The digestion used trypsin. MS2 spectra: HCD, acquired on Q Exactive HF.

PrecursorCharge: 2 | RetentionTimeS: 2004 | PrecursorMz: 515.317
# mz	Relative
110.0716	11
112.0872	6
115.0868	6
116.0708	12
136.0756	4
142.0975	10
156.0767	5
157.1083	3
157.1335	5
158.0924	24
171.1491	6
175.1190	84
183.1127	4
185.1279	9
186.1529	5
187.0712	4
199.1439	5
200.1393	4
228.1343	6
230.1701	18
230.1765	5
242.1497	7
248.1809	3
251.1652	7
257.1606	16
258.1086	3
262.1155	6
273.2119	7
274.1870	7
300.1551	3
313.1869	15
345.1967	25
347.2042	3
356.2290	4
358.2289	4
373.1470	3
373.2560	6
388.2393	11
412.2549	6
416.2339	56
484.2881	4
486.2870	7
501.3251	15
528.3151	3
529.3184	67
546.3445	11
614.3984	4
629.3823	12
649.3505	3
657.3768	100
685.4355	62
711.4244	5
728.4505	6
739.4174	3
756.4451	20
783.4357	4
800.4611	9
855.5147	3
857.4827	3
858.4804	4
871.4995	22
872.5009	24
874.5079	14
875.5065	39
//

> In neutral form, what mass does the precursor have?
Applying (m/z − 1.00728) × 2 yields 1028.619 Da.

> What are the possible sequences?
[TMT6plex]-DAIQVVR 99%

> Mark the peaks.
R-17 immonium at 112.09 | y1-18 at 157.11 | int(AI-28) at 157.13 | y1-17 at 158.09 | int(VV-28) at 171.15 | y1 at 175.12 | int(AI) at 185.13 | int(VV) at 199.14 | int(QV-28) at 200.14 | int(QV) at 228.13 | whole tag at 230.17 | int(IQ) at 242.15 | y2-17 at 257.16 | y2 at 274.19 | int(AIQ) at 313.19 | b1 at 345.20 | y3-17 at 356.23 | y3 at 373.26 | a2 at 388.24 | int(AIQV) at 412.25 | b2 at 416.23 | y4-17 at 484.29 | a3 at 501.33 | b3 at 529.32 | y5 at 614.40 | a4 at 629.38 | b4 at 657.38 | y6 at 685.44 | a5 at 728.45 | b5-17 at 739.42 | b5 at 756.45 | b6 at 855.51

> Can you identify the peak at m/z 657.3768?
That's b4 at m/z 657.3768, in other words the first 4 residues (DAIQ), charge 1+.